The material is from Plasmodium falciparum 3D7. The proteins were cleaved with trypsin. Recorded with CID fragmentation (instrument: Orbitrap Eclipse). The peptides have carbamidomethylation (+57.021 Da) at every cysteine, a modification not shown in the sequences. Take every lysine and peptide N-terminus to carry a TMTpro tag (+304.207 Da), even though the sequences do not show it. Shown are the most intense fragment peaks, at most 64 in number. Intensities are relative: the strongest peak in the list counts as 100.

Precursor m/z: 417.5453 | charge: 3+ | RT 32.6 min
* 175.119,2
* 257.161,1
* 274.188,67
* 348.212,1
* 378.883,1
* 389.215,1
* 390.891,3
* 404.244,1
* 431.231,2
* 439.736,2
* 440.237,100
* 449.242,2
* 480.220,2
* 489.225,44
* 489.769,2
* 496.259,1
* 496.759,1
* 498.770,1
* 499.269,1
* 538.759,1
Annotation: 175.12 [y1] | 257.16 [y2-NH3] | 274.19 [y2] | 348.21 [b3^2] | 389.22 [y3] | 440.24 [b5-H3PO4^2] | 480.22 [b5-H2O^2] | 489.23 [b5^2] | 489.77 [b6-H3PO4^2] | 538.76 [b6^2]
Peptide call: RSFS(+79.97)DVR
Reliability: 0.75
Other contenders: RS(+79.97)FSDVR (0.15)
Same sequence; the site is what is uncertain.
Source protein: Uncharacterized protein (PF3D7_1464500, Q8IKJ2); Location: 1475-1481; Precursor neutral mass: 1249.614 Da